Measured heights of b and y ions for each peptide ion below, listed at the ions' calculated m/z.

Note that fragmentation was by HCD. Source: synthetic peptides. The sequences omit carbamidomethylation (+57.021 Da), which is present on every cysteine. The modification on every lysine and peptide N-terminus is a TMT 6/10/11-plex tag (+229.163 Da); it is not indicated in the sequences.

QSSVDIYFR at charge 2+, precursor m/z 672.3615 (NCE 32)
- (175.119,33%) [y1]
- (322.187,6%) [y2]
- (358.229,23%) [b1]
- (445.261,5%) [b2]
- (485.251,6%) [y3]
- (532.293,8%) [b3]
- (598.335,85%) [y4]
- (631.361,6%) [b4]
- (713.362,5%) [y5]
- (746.388,100%) [b5]
- (812.430,4%) [y6]
- (859.472,35%) [b6]
- (899.462,6%) [y7]
- (986.494,25%) [y8]
- (1022.536,24%) [b7]
- (1169.604,11%) [b8]

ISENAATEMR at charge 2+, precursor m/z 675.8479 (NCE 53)
- (175.119,100%) [y1]
- (306.159,59%) [y2]
- (343.254,44%) [b1]
- (430.286,26%) [b2]
- (435.202,5%) [y3]
- (536.250,3%) [y4]
- (559.329,46%) [b3]
- (607.287,3%) [y5]
- (673.372,65%) [b4]
- (678.324,3%) [y6]
- (744.409,21%) [b5]
- (792.367,2%) [y7]
- (815.446,7%) [b6]
- (1008.441,2%) [y9]

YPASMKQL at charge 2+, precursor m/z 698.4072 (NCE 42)
- (393.234,100%) [b1]
- (490.286,10%) [b2]
- (561.323,15%) [b3]
- (568.831,8%) [b6^2+]
- (617.418,33%) [y3]
- (648.355,22%) [b4]
- (748.459,15%) [y4]
- (779.396,8%) [b5]
- (835.491,24%) [y5]
- (906.528,15%) [y6]
- (1003.581,87%) [y7]

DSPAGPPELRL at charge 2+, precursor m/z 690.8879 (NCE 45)
- (132.102,1%) [y1]
- (288.203,74%) [y2]
- (345.197,100%) [b1]
- (401.287,44%) [y3]
- (432.229,52%) [b2]
- (529.282,6%) [b3]
- (600.319,26%) [b4]
- (625.341,3%) [b10^2+]
- (657.341,83%) [b5]
- (724.435,7%) [y6]
- (754.393,4%) [b6]
- (781.457,6%) [y7]
- (851.446,1%) [b7]
- (852.494,3%) [y8]
- (949.547,9%) [y9]
- (980.489,7%) [b8]
- (1036.579,20%) [y10]
- (1093.573,2%) [b9]

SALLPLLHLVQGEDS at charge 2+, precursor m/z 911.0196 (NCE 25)
- (221.077,2%) [y2]
- (317.202,5%) [b1]
- (388.239,7%) [b2]
- (407.141,3%) [y4]
- (501.323,21%) [b3]
- (535.199,46%) [y5]
- (537.847,81%) [b8^2+]
- (594.389,97%) [b9^2+]
- (614.407,73%) [b4]
- (634.268,24%) [y6]
- (643.924,93%) [b10^2+]
- (707.953,100%) [b11^2+]
- (711.460,2%) [b5]
- (736.464,21%) [b12^2+]
- (747.352,14%) [y7]
- (800.985,60%) [b13^2+]
- (824.544,20%) [b6]
- (858.498,75%) [b14^2+]
- (884.411,27%) [y8]
- (937.628,36%) [b7]
- (997.495,5%) [y9]
- (1074.687,16%) [b8]
- (1187.771,11%) [b9]
- (1207.632,13%) [y11]
- (1286.840,10%) [b10]
- (1320.716,2%) [y12]

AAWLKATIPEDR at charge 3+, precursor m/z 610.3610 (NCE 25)
- (175.119,60%) [y1]
- (290.146,84%) [y2]
- (301.207,8%) [b1]
- (372.244,7%) [b2]
- (514.836,13%) [b5^2+]
- (516.241,10%) [y4]
- (550.355,10%) [b6^2+]
- (558.324,6%) [b3]
- (579.838,6%) [y8^2+]
- (600.879,18%) [b7^2+]
- (629.325,4%) [y5]
- (636.380,5%) [y9^2+]
- (657.421,52%) [b8^2+]
- (671.408,6%) [b4]
- (729.419,6%) [y10^2+]
- (764.938,10%) [y11^2+]
- (770.469,100%) [b10^2+]
- (827.982,80%) [b11^2+]

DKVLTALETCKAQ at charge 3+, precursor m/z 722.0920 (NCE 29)
- (147.076,10%) [y1]
- (218.114,7%) [y2]
- (345.197,16%) [b1]
- (351.731,13%) [b2^2+]
- (368.205,4%) [y4^2+]
- (401.265,34%) [b3^2+]
- (418.729,8%) [y5^2+]
- (457.807,68%) [b4^2+]
- (483.250,2%) [y6^2+]
- (508.331,63%) [b5^2+]
- (539.792,2%) [y7^2+]
- (543.850,100%) [b6^2+]
- (575.371,14%) [y3]
- (600.392,68%) [b7^2+]
- (664.913,57%) [b8^2+]
- (702.455,2%) [b2]
- (715.437,15%) [b9^2+]
- (735.402,14%) [y4]
- (795.452,3%) [b10^2+]
- (801.523,2%) [b3]
- (836.450,19%) [y5]
- (910.539,4%) [y12^2+]
- (914.608,3%) [b4]
- (965.492,14%) [y6]
- (974.081,2%) [b11^2+]
- (1009.600,3%) [b12^2+]
- (1015.655,2%) [b5]
- (1078.576,6%) [y7]
- (1086.692,2%) [b6]
- (1149.614,4%) [y8]

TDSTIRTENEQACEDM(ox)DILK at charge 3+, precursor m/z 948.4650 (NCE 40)
- (331.218,13%) [b1]
- (376.276,100%) [y1]
- (446.245,65%) [b2]
- (452.258,7%) [b6^2+]
- (489.360,57%) [y2]
- (533.277,10%) [b3]
- (567.304,11%) [b8^2+]
- (602.444,54%) [y3]
- (624.325,9%) [b9^2+]
- (634.325,32%) [b4]
- (688.846,21%) [b10^2+]
- (717.471,20%) [y4]
- (747.409,24%) [b5]
- (752.876,26%) [b11^2+]
- (788.394,14%) [b12^2+]
- (868.410,14%) [b13^2+]
- (932.931,9%) [b14^2+]
- (990.444,35%) [b15^2+]
- (1121.475,3%) [b17^2+]
- (1133.600,6%) [b8]
- (1247.643,4%) [b9]
- (1376.686,10%) [b10]
- (1504.744,4%) [b11]
- (1575.781,4%) [b12]
- (1979.881,3%) [b15]

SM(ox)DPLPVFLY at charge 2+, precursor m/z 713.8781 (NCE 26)
- (182.081,4%) [y1]
- (295.165,13%) [y2]
- (442.234,4%) [y3]
- (579.265,7%) [b3]
- (638.355,10%) [y5]
- (676.317,3%) [b4]
- (789.401,100%) [b5]
- (985.523,69%) [b7]
- (1132.591,46%) [b8]
- (1245.675,2%) [b9]

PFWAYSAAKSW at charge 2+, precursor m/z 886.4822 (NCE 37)
- (205.097,12%) [y1]
- (292.129,4%) [y2]
- (474.291,100%) [b2]
- (649.387,38%) [y3]
- (660.371,75%) [b3]
- (720.424,44%) [y4]
- (731.408,69%) [b4]
- (740.921,30%) [b9^2+]
- (784.437,13%) [b10^2+]
- (791.461,25%) [y5]
- (878.493,52%) [y6]
- (894.471,27%) [b5]
- (981.503,25%) [b6]
- (1041.557,33%) [y7]
- (1052.540,16%) [b7]
- (1112.594,28%) [y8]
- (1123.577,18%) [b8]
- (1298.673,12%) [y9]

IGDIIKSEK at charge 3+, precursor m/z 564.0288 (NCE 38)
- (343.254,30%) [b1]
- (376.276,51%) [y1]
- (400.276,8%) [b2]
- (475.308,18%) [y4^2+]
- (505.318,9%) [y2]
- (515.303,81%) [b3]
- (531.850,19%) [y5^2+]
- (549.868,25%) [b6^2+]
- (588.392,100%) [y6^2+]
- (592.350,34%) [y3]
- (593.384,12%) [b7^2+]
- (628.387,16%) [b4]
- (645.905,9%) [y7^2+]
- (657.905,13%) [b8^2+]
- (674.416,72%) [y8^2+]
- (741.471,11%) [b5]
- (949.608,7%) [y4]
- (1062.692,2%) [y5]

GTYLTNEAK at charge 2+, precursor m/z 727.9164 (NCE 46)
- (287.192,50%) [b1]
- (376.276,49%) [y1]
- (388.239,94%) [b2]
- (447.313,32%) [y2]
- (551.303,100%) [b3]
- (576.355,13%) [y3]
- (664.387,42%) [b4]
- (690.398,8%) [y4]
- (765.434,13%) [b5]
- (791.446,13%) [y5]
- (879.477,12%) [b6]
- (1008.520,6%) [b7]

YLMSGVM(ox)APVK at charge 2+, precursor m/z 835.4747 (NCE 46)
- (376.276,69%) [y1]
- (393.234,100%) [b1]
- (475.344,12%) [y2]
- (506.318,64%) [b2]
- (572.397,46%) [y3]
- (637.358,28%) [b3]
- (643.434,12%) [y4]
- (724.390,19%) [b4]
- (781.412,35%) [b5]
- (880.480,14%) [b6]

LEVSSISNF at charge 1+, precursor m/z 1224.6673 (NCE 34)
- (343.254,20%) [b1]
- (472.297,51%) [b2]
- (571.365,65%) [b3]
- (658.397,45%) [b4]
- (745.429,76%) [b5]
- (858.513,100%) [b6]
- (882.420,3%) [y8]
- (945.545,54%) [b7]
- (1059.588,38%) [b8]